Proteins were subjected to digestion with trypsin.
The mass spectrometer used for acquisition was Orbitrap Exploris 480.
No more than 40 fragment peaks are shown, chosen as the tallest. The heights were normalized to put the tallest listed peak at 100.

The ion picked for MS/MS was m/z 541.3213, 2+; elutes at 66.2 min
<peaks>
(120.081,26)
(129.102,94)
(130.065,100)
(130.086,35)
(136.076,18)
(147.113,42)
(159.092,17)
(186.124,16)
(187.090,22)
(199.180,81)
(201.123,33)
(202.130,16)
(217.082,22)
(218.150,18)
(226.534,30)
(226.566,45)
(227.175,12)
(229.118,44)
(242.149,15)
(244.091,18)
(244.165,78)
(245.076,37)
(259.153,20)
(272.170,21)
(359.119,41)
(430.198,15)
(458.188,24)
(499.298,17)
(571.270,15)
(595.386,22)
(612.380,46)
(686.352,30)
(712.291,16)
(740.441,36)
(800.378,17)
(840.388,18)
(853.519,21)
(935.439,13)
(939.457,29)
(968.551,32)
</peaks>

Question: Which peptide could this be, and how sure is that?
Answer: {"IDIQIQVPR": "confident, 99%"}

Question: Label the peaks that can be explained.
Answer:
- y5, 612.38
- b2, 229.12
- y6, 740.44
- a2, 201.12
- y8, 968.55
- y2, 272.17
- y7, 853.52
- y4, 499.30

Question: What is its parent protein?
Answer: Mg chelatase-related protein (Ferpe_0865, H9UBT6), residues 378 to 386.